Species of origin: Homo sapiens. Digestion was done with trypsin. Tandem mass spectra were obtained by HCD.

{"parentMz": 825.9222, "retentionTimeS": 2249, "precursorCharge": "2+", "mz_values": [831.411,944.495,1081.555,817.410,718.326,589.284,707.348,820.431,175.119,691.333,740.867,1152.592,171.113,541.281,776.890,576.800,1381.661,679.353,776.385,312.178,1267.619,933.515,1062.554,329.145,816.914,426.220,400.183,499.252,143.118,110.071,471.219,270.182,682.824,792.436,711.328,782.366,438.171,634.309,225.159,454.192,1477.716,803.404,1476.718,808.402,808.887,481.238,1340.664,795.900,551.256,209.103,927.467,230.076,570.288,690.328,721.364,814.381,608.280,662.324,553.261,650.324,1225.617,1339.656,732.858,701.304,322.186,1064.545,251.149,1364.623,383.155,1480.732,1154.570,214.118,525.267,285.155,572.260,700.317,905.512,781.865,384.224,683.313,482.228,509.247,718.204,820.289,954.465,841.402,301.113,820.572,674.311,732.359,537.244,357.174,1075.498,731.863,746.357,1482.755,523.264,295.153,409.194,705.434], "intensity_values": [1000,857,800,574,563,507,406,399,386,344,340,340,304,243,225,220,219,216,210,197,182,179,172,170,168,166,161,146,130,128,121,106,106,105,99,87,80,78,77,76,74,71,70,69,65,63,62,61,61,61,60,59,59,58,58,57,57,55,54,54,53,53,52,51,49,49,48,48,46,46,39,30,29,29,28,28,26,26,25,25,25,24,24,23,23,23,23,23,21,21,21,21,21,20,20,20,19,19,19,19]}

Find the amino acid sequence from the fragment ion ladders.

Precursor: m/z 825.9222; charge: 2+; neutral mass: 1649.830 Da.

y series, C-terminal residue first, counted from water plus a proton (19.018):
y1 175.119: +156.101 = R
y2 312.178: +137.059 = H
y3 426.220: +114.042 = N
y4 589.284: +163.064 = Y
y5 718.326: +129.042 = a gap consistent with E
y6 831.411: +113.085 = L/I
y7 944.495: +113.084 = L/I
y8 1081.555: +137.060 = H
y9 1152.592: +71.037 = A
y10 1267.619: +115.027 = D
y11 1381.661: +114.042 = N
y12 1480.732: +99.071 = V
The gap from the last y ion to the whole peptide (MH+) is 170.11, which corresponds to perhaps A + V, or G + L/I (order unknown)

b series, N-terminal end first, starting from the mass of a proton (1.007):
b2 171.113: +170.106 = perhaps A + V, or G + L/I (order unknown)
b3 270.182: +99.069 = V
b4 384.224: +114.042 = N
b5 499.252: +115.028 = D
b6 570.288: +71.036 = A
b7 707.348: +137.060 = H
b8 820.431: +113.083 = L/I
b9 933.515: +113.084 = L/I
b10 1062.554: +129.039 = a gap consistent with E
b11 1225.617: +163.063 = Y
b12 1339.656: +114.039 = N
b13 1476.718: +137.062 = H
How far from the last b ion to MH+ minus water? 156.11 = R

These singly charged ions give only part of the sequence: [170.106 Da]VNDAHLL[129.039 Da]YNHR. L stands for leucine or isoleucine, which have the same mass.

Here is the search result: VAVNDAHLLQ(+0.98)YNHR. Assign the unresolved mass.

VA accounts for the 170.106 gap (calc. 170.106).
Q(+0.98) accounts for the 129.039 gap (calc. 129.043).
Its calculated mass is 1649.827 Da, and the precursor gives 1649.830.

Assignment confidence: 0.99
Assignments: 175.119 y1 +R, 312.178 y2 +H, 426.220 y3 +N, 589.284 y4 +Y, 718.326 y5 +Q(+0.98), 831.411 y6 +L, 944.495 y7 +L, 1081.555 y8 +H, 541.281 y8^2+, 1152.592 y9 +A, 576.800 y9^2+, 1267.619 y10 +D, 634.309 y10^2+, 1381.661 y11 +N, 691.333 y11^2+, 1480.732 y12 +V, 740.867 y12^2+, 776.385 y13^2+ +A, 171.113 b2 +VA, 270.182 b3 +V, 384.224 b4 +N, 499.252 b5 +D, 570.288 b6 +A, 707.348 b7 +H, 820.431 b8 +L, 933.515 b9 +L, 1062.554 b10 +Q(+0.98), 1225.617 b11 +Y, 1339.656 b12 +N, 1476.718 b13 +H, 295.153 y2-NH3, 409.194 y3-NH3, 572.260 y4-NH3, 701.304 y5-NH3, 814.381 y6-NH3, 927.467 y7-NH3, 1364.623 y11-NH3, 682.824 y11-NH3^2+, 731.863 y12-H2O^2+, 732.359 y12-NH3^2+, 481.238 b5-H2O, 482.228 b5-NH3, 553.261 b6-NH3, 803.404 b8-NH3, 523.264 b10-NH3^2+, 143.118 a2, 679.353 a7, 792.436 a8, 816.914 p-H2O^2+, 817.410 p-NH3^2+, 209.103 AH internal, 214.118 VN internal, 230.076 ND internal, 251.149 HL internal, 285.155 AVN internal, 301.113 NDA internal, 322.186 AHL internal, 329.145 VND internal, 400.183 AVND internal, 438.171 NDAH internal, 110.071 immonium H, 776.890 y13^2+ isotope, 1340.664 b12 isotope, 1477.716 b13 isotope